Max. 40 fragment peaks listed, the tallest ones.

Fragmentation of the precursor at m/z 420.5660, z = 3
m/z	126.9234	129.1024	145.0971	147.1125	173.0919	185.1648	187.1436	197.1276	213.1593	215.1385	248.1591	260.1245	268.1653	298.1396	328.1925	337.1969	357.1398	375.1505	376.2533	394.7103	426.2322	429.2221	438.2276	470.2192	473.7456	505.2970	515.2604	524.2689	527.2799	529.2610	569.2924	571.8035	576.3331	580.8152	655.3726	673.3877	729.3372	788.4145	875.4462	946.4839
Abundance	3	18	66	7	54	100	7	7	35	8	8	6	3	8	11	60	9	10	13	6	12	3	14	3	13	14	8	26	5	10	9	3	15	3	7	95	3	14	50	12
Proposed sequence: VLTASDPAEKTK
Assignment confidence: secure
Runners-up: none
Monoisotopic mass: 1258.6769 Da | Mass error: -0.6 ppm | Bonds covered: 11 of 11 | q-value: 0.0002 | Measured neutral mass: 1258.676 Da | Residues the ladder does not order: none
Assignments:
y1-H2O: 129.10
int TA-CO: 145.10
y1: 147.11
int TA: 173.09
a2: 185.16
int LT-CO: 187.14
int LT-H2O: 197.13
b2: 213.16
int LT: 215.14
y2: 248.16
int TAS: 260.12
int PAE: 298.14
y6-H2O^2: 328.19
y6^2: 337.20
int TASD: 375.15
y3: 376.25
y7^2: 394.71
int PAEK: 426.23
y8-H2O^2: 429.22
y8^2: 438.23
y9^2: 473.75
y4: 505.30
y10-H2O^2: 515.26
y10^2: 524.27
int PAEKT: 527.28
b6-H2O: 569.29
y11-H2O^2: 571.80
y5: 576.33
y11^2: 580.82
y6-H2O: 655.37
y6: 673.39
y7: 788.41
y8: 875.45
y9: 946.48

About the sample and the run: Proteins were subjected to digestion with trypsin. Precursor fragmentation: HCD.